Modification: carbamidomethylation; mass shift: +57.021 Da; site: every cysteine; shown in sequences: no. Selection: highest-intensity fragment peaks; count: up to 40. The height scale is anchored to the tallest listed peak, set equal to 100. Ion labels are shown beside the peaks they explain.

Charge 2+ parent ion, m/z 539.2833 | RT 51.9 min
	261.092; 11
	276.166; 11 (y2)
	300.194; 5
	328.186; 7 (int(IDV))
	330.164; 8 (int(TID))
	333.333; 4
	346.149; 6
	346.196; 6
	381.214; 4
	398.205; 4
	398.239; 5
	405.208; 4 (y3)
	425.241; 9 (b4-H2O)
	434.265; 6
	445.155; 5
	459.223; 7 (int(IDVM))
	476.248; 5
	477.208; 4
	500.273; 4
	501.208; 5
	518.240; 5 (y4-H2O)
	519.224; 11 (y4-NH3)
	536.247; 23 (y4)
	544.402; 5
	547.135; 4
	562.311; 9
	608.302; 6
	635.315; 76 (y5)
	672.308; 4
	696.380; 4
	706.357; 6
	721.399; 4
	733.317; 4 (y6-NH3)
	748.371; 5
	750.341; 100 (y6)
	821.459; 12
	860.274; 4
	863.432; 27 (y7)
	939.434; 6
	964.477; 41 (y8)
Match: LTIDVMETR
Reliability: 99%
Modified residues: none
Theoretical neutral mass: 1076.5536 Da
Precursor error: -1.4 ppm
Bonds covered: 7 of 8
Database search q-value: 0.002
From protein: Fetuin-B-like (si:ch211-284e20.8, A0A8C9YA44)
Location: 75-83

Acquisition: Protease used: trypsin. The instrument was timsTOF Pro.